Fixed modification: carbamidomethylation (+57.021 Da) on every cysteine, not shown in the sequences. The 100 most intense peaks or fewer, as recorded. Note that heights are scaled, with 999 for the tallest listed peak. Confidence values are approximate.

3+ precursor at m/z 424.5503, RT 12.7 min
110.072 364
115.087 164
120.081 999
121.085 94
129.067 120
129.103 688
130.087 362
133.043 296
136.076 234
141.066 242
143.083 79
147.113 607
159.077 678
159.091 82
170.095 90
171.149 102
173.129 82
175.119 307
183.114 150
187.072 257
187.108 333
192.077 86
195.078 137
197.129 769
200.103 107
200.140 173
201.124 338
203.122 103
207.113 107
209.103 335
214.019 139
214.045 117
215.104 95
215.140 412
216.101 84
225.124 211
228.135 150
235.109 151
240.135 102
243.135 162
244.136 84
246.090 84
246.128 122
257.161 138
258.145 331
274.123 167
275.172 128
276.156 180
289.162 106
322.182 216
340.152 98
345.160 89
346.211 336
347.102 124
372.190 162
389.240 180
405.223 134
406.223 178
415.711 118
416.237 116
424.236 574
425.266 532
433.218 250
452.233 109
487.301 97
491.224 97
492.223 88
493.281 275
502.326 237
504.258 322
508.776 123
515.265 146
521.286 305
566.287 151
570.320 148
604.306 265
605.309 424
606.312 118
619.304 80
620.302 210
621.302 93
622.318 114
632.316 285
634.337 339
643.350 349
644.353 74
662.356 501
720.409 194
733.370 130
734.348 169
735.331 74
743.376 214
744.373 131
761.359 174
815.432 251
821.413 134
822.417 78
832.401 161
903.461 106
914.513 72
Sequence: ELAHAQEFAQK - near certain
Mods: none; Chemical formula: C56H86N16O18; Monoisotopic mass: 1270.6306 Da; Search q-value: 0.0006; Stretches of unproven order: E1-L2, A3-H4, A5-Q6
Fragment matches:
- 110.07: imm H
- 120.08: imm F
- 121.09: imm F isotope
- 129.10: y1-H2O
- 130.09: y1-NH3
- 147.11: y1
- 215.14: a2
- 225.12: b2-H2O
- 243.14: b2
- 257.16: y2-H2O
- 258.15: y2-NH3
- 275.17: y2
- 346.21: y3
- 433.22: b4-H2O
- 493.28: y4
- 504.26: b5-H2O
- 515.27: y9++
- 604.31: y5-H2O
- 622.32: y5
- 632.32: b6-H2O
- 761.36: b7-H2O
- 821.41: y7
- 822.42: y7 isotope

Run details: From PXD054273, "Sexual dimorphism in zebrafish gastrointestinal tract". Material from Danio rerio was analysed. Sample conditions: material: gastrointestinal tract. Proteolysis: trypsin. Run on Q Exactive HF, fragmented with HCD.